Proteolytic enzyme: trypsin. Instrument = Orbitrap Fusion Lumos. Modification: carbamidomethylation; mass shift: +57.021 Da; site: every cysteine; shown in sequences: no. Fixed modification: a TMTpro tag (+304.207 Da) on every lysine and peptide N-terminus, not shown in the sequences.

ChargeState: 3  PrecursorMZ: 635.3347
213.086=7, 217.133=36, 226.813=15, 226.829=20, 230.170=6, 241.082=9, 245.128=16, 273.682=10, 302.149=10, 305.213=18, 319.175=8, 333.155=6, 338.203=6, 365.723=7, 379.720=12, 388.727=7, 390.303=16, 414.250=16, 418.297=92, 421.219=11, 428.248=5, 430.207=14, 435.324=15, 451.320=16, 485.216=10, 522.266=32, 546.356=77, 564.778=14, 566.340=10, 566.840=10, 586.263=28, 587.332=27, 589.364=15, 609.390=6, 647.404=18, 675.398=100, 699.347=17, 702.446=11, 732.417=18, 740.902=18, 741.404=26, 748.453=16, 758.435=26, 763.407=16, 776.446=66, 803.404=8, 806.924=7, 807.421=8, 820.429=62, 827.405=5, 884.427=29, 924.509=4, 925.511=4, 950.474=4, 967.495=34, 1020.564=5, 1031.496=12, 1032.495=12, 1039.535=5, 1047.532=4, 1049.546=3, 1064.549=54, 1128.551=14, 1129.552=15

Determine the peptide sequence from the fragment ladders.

Since the precursor at m/z 635.3347 has charge 3+, its neutral mass is 1902.982 Da.

Reading the y ions from the C-terminus, with water plus a proton (19.018) as the start:
y? 485.216: +466.198 = unidentified residues
y? 586.263: +101.047 = T
y? 699.347: +113.084 = L/I
y? 827.405: +128.058 = Q
y? 884.427: +57.022 = G
y? 1031.496: +147.069 = F
y? 1128.551: +97.055 = P
What is left from the last y ion to MH+: 775.44 = unidentified residues

Here is the b series, read from the N-terminus and starting from a proton (1.007):
b1 418.297: +417.290 = L/I with the terminal +304.21
b2 546.356: +128.059 = Q
b3 675.398: +129.042 = E
b4 776.446: +101.048 = T
b6 1020.564: +244.118 = perhaps F + P, or L/I + M (order unknown)

These steps get as far as LQETPFGQLT[466.198], leaving the gaps open. Read L as L or I.

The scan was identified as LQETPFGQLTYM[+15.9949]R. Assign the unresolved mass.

466.198 = YM[+15.9949]R (calculated 466.200)
Whole peptide: calculated 1902.983 Da, measured 1902.982.

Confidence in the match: confident
Peak assignments:
  217.133 internal PF-CO
  245.128 internal PF
  302.149 internal PFG
  305.213 whole tag
  333.155 internal FGQ
  390.303 a1
  418.297 b1
  421.219 y3-CH4SO
  430.207 internal PFGQ
  485.216 y3
  522.266 y4-CH4SO
  546.356 b2
  564.778 y9++
  586.263 y4
  647.404 a3
  675.398 b3
  699.347 y5
  748.453 a4
  758.435 b4-H2O
  763.407 y6-CH4SO
  776.446 b4
  820.429 y7-CH4SO
  827.405 y6
  884.427 y7
  967.495 y8-CH4SO
  1020.564 b6
  1031.496 y8
  1032.495 y8 13C
  1064.549 y9-CH4SO
  1128.551 y9
  1129.552 y9 13C